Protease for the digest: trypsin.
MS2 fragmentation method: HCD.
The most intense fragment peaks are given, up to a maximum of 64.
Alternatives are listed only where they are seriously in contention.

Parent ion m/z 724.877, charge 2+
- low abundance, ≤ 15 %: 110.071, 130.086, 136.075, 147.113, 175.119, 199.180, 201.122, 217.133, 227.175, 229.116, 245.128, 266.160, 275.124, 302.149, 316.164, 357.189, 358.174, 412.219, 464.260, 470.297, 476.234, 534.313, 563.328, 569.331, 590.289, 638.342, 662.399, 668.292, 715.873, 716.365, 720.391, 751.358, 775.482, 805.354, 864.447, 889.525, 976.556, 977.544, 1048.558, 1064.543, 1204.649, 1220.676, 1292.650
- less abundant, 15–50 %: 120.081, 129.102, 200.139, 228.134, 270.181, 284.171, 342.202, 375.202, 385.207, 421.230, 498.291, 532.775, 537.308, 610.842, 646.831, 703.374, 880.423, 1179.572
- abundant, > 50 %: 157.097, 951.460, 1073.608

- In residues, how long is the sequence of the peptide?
  11 residues in total.

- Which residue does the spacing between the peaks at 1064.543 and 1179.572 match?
  Peak-to-peak difference 115.029; matches aspartate (D), residue mass 115.027.

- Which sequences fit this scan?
  * [Carbamyl]-LLDIAC[Carbamidomethyl]WIHHK (confident, 99%)

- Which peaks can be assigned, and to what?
  110.071 = imm. H; 129.102 = a1; 130.086 = y1-NH3; 147.113 = y1; 157.097 = b1; 201.122 = int(LD-CO); 229.116 = int(LD); 266.160 = y2-H2O; 270.181 = b2; 275.124 = int(HH); 284.171 = y2; 342.202 = int(LDI); 385.207 = b3; 421.230 = y3; 470.297 = a4; 476.234 = y7^2; 498.291 = b4; 532.775 = y8^2; 534.313 = y4; 569.331 = b5; 590.289 = y9^2; 646.831 = y10^2; 715.873 = precursor-H2O^2; 716.365 = precursor-NH3^2; 720.391 = y5; 880.423 = y6; 951.460 = y7; 1064.543 = y8; 1179.572 = y9; 1292.650 = y10
Probably co-isolated: NLFPSNLVVAAFR (2+, m/z 724.41): 175.119 = y1; 228.134 = b2; 375.202 = b3; 464.260 = y4; 563.328 = y5; 662.399 = y6; 775.482 = y7; 889.525 = y8; 976.556 = y9; 1073.608 = y10; 1220.676 = y11